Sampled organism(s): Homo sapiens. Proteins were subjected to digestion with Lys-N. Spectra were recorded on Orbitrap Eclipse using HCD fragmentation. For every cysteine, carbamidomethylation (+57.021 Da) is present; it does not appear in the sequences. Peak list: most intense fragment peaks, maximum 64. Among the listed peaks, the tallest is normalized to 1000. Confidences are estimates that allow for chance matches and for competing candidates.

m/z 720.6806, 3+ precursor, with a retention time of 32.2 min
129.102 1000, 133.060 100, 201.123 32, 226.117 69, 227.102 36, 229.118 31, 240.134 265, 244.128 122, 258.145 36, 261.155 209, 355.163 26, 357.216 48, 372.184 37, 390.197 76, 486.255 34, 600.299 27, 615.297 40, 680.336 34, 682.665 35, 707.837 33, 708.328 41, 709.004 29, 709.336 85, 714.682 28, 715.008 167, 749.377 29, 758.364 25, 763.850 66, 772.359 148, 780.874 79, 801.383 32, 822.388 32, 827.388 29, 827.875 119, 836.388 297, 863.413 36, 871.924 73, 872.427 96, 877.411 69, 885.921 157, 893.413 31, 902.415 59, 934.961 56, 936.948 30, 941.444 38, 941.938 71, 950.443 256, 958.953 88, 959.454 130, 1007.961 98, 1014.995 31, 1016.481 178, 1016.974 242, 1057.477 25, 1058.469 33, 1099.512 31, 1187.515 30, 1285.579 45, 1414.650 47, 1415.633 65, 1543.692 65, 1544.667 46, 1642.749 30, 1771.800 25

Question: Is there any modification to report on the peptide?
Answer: No reportable modification.

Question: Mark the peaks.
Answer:
ion	m/z
y1	133.06
DL-CO internal	201.12
b2-H2O	226.12
b2-NH3	227.10
DL internal	229.12
EK-H2O internal	240.13
b2	244.13
EK internal	258.15
y2	261.16
b3	357.22
y3-H2O	372.18
y3	390.20
b4	486.26
b5	615.30
y11^2	680.34
b11^2	707.84
precursor-H2O^3	714.68
precursor-NH3^3	715.01
b12-NH3^2	763.85
b12^2	772.36
b6	801.38
b13-H2O^2	827.39
b13-NH3^2	827.88
b13^2	836.39
b14-NH3^2	877.41
b14^2	885.92
y14-H2O^2	893.41
y14^2	902.42
b15-H2O^2	941.44
b15-NH3^2	941.94
b15^2	950.44
y15^2	958.95
y15^2+i	959.45
y16-NH3^2	1007.96

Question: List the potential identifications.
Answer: KDLEEWNQRQSEQVEKN
Conf.: 99%

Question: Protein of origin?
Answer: Clathrin light chain B (CLTB, P09497), residues 134 to 150.

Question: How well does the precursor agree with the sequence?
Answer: Calculated m/z 720.6821 implies an error of -2.0 ppm.